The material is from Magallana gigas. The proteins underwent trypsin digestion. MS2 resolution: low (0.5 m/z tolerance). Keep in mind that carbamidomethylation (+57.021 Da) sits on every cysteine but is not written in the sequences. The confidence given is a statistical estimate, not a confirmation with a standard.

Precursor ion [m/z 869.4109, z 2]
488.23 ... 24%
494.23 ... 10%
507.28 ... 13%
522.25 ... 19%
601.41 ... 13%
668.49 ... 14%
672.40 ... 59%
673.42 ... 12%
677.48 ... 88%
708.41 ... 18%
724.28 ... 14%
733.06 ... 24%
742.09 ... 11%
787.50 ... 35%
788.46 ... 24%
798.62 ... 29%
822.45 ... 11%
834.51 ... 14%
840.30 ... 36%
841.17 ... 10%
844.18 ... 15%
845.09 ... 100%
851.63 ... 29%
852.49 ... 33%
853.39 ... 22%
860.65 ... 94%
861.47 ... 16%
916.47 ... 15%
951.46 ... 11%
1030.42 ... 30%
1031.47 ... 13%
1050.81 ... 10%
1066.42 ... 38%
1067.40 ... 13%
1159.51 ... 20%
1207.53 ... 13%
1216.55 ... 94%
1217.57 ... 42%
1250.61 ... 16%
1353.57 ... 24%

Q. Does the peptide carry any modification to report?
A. Nope.

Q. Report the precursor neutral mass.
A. 1736.807 Da, from (m/z − 1.00728) × 2.

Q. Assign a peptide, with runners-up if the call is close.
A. AALEHGENEDAINQAR (99%)

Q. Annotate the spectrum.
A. 488.23: y4, 494.23: a5, 522.25: b5, 601.41: y5, 668.49: y12-H2O++, 672.40: y6, 673.42: y6 iso1, 677.48: y12++, 708.41: b7, 742.09: y13++, 787.50: y7, 798.62: y14++, 822.45: b8, 860.65: p-H2O++, 916.47: y8, 951.46: b9, 1030.42: y9, 1031.47: y9 iso1, 1066.42: b10, 1067.40: b10 iso1, 1159.51: y10, 1216.55: y11, 1217.57: y11 iso1, 1250.61: b12, 1353.57: y12